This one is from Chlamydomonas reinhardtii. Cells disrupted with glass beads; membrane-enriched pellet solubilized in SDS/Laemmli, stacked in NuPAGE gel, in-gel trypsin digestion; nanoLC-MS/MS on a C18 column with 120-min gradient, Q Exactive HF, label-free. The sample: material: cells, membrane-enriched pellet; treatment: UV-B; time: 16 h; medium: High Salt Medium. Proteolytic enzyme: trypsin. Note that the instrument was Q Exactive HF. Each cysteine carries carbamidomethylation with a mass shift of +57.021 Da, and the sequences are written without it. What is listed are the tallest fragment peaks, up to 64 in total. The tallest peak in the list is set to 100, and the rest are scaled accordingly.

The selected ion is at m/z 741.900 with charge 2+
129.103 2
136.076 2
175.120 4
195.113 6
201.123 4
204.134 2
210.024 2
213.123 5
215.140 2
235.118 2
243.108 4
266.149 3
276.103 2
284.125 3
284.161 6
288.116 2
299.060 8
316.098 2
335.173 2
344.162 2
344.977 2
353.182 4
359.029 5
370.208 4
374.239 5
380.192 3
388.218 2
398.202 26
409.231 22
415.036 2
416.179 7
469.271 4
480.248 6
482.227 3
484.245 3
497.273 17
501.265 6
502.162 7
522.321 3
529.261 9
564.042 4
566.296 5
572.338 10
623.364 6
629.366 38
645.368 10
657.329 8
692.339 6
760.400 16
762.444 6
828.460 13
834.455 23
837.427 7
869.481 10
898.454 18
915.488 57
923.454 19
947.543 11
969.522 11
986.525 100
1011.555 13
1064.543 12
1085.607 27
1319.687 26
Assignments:
204.134 y(2)
374.239 y(4)
572.338 y(6)
629.366 y(7)
828.460 y(9)
915.488 y(10)
986.525 y(11)
1085.607 y(12)
213.123 b(2)
284.161 b(3)
398.202 b(4)
497.273 b(5)
129.103 y(1)-H2O
370.208 y(8)-H2O++
898.454 y(10)-NH3
195.113 b(2)-H2O
266.149 b(3)-H2O
380.192 b(4)-H2O
480.248 b(5)-NH3
243.108 int. GAN
Best match: (+42.01)-LGANVASAQGPTGLGK (75%)
Precursor neutral mass: 1481.785 Da